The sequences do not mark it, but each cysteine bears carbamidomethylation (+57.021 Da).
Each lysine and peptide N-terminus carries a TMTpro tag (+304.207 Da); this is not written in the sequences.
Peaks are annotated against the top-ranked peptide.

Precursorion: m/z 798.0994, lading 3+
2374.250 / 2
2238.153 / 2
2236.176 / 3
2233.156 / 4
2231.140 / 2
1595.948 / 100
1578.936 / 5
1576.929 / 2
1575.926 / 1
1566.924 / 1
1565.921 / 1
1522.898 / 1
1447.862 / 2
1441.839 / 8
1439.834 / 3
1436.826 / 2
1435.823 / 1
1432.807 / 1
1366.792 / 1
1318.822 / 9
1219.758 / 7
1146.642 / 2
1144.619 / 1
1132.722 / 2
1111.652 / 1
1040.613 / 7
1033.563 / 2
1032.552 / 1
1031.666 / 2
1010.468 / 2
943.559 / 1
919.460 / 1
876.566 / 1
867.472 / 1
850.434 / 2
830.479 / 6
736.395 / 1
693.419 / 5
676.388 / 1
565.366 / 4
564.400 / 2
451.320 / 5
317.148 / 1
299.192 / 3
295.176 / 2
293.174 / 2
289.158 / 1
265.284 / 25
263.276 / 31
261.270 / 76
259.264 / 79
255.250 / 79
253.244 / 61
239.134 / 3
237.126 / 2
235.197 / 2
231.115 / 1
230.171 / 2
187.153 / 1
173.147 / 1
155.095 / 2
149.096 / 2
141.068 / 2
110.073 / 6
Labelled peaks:
- 451.320: y1 +K
- 565.366: y2 +N
- 693.419: y3 +Q
- 830.479: y4 +H
- 943.559: y5 +L
- 1040.613: y6 +P
- 1111.652: y7 +A
- 736.395: b4
- 850.434: b6 +GG
- 1010.468: b7 +C
- 676.388: y3-NH3
- 110.073: immonium H
Call: ICGTGGCLASAPLHQNK 0.90
Modified residues: only the fixed ones | Formula: C89[13C]14H172N26[15N]4O30S2 | Theoretical neutral mass: 2391.2648 Da | Precursor error: +4.8 ppm | Species: Cricetulus griseus | Measured neutral mass: 2391.276 Da | Residues whose order the peaks leave open: I1-T4, L8-S10

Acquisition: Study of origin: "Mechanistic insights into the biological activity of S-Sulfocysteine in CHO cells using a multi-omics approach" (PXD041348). Organism(s): Cricetulus griseus. Recorded for this sample: run type: fraction series; strain: CHO-K1 GS; material: cells; extract: tryptic peptides, high pH reversed-phase fraction; fraction: fraction 4. Proteolysis: trypsin. MS/MS acquired on timsTOF Pro.